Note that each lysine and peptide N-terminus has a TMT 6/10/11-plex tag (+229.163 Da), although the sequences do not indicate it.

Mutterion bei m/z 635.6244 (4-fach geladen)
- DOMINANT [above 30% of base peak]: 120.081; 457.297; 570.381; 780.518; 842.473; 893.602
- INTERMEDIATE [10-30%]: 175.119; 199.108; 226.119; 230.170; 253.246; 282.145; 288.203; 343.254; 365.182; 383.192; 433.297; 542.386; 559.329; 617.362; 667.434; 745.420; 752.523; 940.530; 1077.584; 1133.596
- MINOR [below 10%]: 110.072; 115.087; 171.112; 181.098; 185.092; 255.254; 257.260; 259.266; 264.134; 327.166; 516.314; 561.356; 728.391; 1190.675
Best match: LNLPILPTTTIGSFPQTVELR
Match confidence: high, 99%
Competing matches: none in contention
Chemical formula: C114[13C]4H196N27[15N]O33 | Precursor error: +2.4 ppm | Matched intensity: 77% | From protein: 5-methyltetrahydropteroyltriglutamate--homocysteine S-methyltransferase (KIW84_032937, A0A068LJH6) | Location: 427-447 | Species: Pisum sativum | Measured neutral mass: 2538.468 Da
Fragment assignments: [(120.08, "imm. F"), (171.11, "int(IG)"), (175.12, "y1"), (181.10, "int(PT-H2O)"), (199.11, "int(PT)"), (226.12, "int(PQ)"), (230.17, "whole tag"), (288.20, "y2"), (327.17, "int(PQT)"), (343.25, "b1"), (457.30, "b2"), (516.31, "y4"), (542.39, "a3"), (570.38, "b3"), (617.36, "y5"), (667.43, "b4"), (728.39, "y6-NH3"), (745.42, "y6"), (752.52, "a5"), (780.52, "b5"), (842.47, "y7"), (893.60, "b6"), (1133.60, "y10")]
Apparently also in the isolation window: TIDPNGLHLPSFSPSPQLIFIIQGK, 5+, precursor 636.37. Ions: y2 433.30, b3 559.33, y3 561.36, b7 940.53, b8 1077.58, b9 1190.68

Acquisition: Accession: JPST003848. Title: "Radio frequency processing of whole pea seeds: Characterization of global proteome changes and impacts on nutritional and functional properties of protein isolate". Organism: Lathyrus oleraceus subsp. oleraceus. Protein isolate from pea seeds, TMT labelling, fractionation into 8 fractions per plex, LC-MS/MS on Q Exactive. Sample details: material: seed protein isolate. Enzyme: trypsin. Recorded on Q Exactive.